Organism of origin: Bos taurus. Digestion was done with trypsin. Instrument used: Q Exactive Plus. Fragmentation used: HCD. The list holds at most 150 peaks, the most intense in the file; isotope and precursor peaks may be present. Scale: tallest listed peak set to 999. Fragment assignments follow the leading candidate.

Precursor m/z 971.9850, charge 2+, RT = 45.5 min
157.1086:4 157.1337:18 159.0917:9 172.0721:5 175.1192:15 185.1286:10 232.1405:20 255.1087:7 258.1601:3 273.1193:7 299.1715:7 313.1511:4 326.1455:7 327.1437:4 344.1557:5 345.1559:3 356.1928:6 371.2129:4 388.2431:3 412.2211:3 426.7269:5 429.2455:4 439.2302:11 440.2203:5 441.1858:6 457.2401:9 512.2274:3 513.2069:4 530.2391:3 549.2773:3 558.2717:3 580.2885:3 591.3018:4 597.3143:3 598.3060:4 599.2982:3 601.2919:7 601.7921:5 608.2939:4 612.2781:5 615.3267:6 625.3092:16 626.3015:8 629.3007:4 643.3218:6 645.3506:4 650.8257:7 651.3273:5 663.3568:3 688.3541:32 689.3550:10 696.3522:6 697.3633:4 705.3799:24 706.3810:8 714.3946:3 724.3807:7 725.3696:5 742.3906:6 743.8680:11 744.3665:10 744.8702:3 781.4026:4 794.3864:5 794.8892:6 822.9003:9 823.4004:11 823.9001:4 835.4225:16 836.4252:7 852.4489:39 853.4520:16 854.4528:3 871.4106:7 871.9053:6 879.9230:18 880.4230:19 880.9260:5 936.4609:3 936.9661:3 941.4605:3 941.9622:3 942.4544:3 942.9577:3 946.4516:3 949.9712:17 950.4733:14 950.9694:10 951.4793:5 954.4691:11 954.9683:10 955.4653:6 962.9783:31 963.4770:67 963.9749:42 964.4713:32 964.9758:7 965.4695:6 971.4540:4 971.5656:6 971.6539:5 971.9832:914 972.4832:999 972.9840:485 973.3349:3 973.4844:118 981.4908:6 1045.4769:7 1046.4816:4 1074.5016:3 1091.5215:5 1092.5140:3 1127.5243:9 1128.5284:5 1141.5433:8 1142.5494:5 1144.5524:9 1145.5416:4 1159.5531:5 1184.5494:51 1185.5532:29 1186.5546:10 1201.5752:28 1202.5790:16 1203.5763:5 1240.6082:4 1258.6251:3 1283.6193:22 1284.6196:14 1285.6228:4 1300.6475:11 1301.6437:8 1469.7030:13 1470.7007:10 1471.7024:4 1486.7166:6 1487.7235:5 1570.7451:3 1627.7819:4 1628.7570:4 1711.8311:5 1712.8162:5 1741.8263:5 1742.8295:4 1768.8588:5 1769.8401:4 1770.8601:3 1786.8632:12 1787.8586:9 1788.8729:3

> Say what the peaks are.
- 157.1086: y1-H2O
- 157.1337: a2
- 159.0917: imm(W)
- 172.0721: internal NG
- 175.1192: y1
- 185.1286: b2
- 232.1405: y2
- 255.1087: internal NGT-H2O
- 273.1193: internal NGT
- 299.1715: b3
- 327.1437: internal GTW-H2O
- 345.1559: internal GTW
- 356.1928: b4
- 371.2129: y3-NH3
- 388.2431: y3
- 429.2455: a5
- 439.2302: b5-H2O
- 457.2401: b5
- 591.3018: y5-NH3
- 601.2919: y10(2+)
- 601.7921: y10(2+) iso1
- 615.3267: a6
- 625.3092: b6-H2O
- 626.3015: b6-NH3
- 643.3218: b6
- 650.8257: y11(2+)
- 651.3273: y11(2+) iso1
- 688.3541: y6-NH3
- 689.3550: y6-NH3 iso1
- 705.3799: y6
- 706.3810: y6 iso1
- 714.3946: a7
- 724.3807: b7-H2O
- 725.3696: b7-NH3
- 742.3906: b7
- 743.8680: y12(2+)
- 744.3665: y12(2+) iso1
- 744.8702: y12(2+) iso2
- 781.4026: b8-H2O
- 794.3864: y13(2+)
- 794.8892: y13(2+) iso1
- 822.9003: y14(2+)
- 823.4004: y14(2+) iso1
- 823.9001: y14(2+) iso2
- 835.4225: y7-NH3
- 836.4252: y7-NH3 iso1
- 852.4489: y7
- 853.4520: y7 iso1
- 854.4528: y7 iso2
- 871.4106: y15-NH3(2+)
- 871.9053: y15-NH3(2+) iso1
- 879.9230: y15(2+)
- 880.4230: y15(2+) iso1
- 880.9260: y15(2+) iso2
- 936.4609: y16(2+)
- 936.9661: y16(2+) iso1
- 962.9783: p-H2O(2+)
- 963.4770: p-NH3(2+)
- 963.9749: p-NH3(2+) iso1
- 964.4713: p-NH3(2+) iso2
- 964.9758: p-NH3(2+) iso3
- 971.9832: p(2+)
- 972.4832: p(2+) iso1
- 972.9840: p(2+) iso2
- 973.4844: p(2+) iso3
- 981.4908: y8
- 1074.5016: b10-NH3
- 1091.5215: b10
- 1127.5243: y9-NH3
- 1128.5284: y9-NH3 iso1
- 1144.5524: y9
- 1184.5494: y10-NH3
- 1185.5532: y10-NH3 iso1
- 1186.5546: y10-NH3 iso2
- 1201.5752: y10
- 1202.5790: y10 iso1
- 1203.5763: y10 iso2
- 1283.6193: y11-NH3
- 1284.6196: y11-NH3 iso1
- 1285.6228: y11-NH3 iso2
- 1300.6475: y11
- 1301.6437: y11 iso1
- 1469.7030: y12-NH3
- 1470.7007: y12-NH3 iso1
- 1471.7024: y12-NH3 iso2
- 1486.7166: y12
- 1487.7235: y12 iso1
- 1570.7451: y13-NH3
- 1627.7819: y14-NH3
- 1711.8311: b15
- 1741.8263: y15-NH3
- 1742.8295: y15-NH3 iso1
- 1768.8588: b16

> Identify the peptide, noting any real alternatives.
AINGTWVGYEFPGYRGR
Conf.: 0.99
Alternative assignments: none in contention